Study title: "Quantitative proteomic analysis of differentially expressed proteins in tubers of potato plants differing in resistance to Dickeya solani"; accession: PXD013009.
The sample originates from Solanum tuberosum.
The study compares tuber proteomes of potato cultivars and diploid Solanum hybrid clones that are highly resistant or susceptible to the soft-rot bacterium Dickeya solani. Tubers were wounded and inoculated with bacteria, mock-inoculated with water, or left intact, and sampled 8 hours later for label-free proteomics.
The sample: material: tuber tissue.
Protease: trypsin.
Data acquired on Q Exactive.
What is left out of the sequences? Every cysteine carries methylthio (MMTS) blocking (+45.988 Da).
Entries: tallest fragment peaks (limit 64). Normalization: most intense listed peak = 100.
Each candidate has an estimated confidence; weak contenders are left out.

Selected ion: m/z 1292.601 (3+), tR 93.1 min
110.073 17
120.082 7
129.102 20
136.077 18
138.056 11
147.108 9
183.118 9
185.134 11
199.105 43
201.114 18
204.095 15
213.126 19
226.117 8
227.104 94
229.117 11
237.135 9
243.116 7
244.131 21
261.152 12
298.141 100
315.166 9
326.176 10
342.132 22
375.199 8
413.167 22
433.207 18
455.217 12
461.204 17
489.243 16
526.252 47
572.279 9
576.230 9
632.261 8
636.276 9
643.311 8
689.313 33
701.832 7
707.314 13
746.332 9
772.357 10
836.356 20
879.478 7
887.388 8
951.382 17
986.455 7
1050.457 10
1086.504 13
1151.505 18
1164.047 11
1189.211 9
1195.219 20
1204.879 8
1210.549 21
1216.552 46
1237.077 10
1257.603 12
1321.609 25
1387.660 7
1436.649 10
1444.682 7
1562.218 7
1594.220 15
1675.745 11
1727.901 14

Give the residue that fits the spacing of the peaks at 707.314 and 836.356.
They sit 129.042 apart, and that matches glutamate (E) (residue mass 129.043).

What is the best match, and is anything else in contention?
LDPEAYGNQNSTITAEHIEDKLDGLTVDEAM[Oxidation]NNNK, secure, 99%

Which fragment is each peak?
- 261.15: y2
- 375.20: y3
- 489.24: y4
- 636.28: y5
- 707.31: y6
- 836.36: y7
- 951.38: y8
- 1050.46: y9
- 1151.51: y10
- 1321.61: y12
- 1436.65: y13
- 1086.50: y19^2
- 1237.08: y22^2
- 1387.66: y25^2
- 1444.68: y26^2
- 1594.22: y29^2
- 1675.75: y30^2
- 229.12: b2
- 326.18: b3
- 455.22: b4
- 526.25: b5
- 689.31: b6
- 746.33: b7
- 1164.05: b21^2
- 129.10: y1-H2O
- 244.13: y2-NH3
- 572.28: y5-CH4SO
- 643.31: y6-CH4SO
- 772.36: y7-CH4SO
- 887.39: y8-CH4SO
- 986.46: y9-CH4SO
- 1257.60: y12-CH4SO
- 298.14: internal-PEA
- 342.13: internal-DPE
- 413.17: internal-DPEA
- 461.20: internal-PEAY
- 110.07: imm H
- 136.08: imm Y

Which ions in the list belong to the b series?
b2, b3, b4, b5, b6, b7 and b21.

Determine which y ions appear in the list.
y2, y3, y4, y5, y6, y7, y8, y9, y10, y12, y13, y19, y22, y25, y26, y29 and y30.

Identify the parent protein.
Linoleate 9S-lipoxygenase 2 (LOX1.2, O24379), residues 393 to 427; the same sequence is also encoded elsewhere (other genes: 16).

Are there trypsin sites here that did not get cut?
It contains 1, located after K21.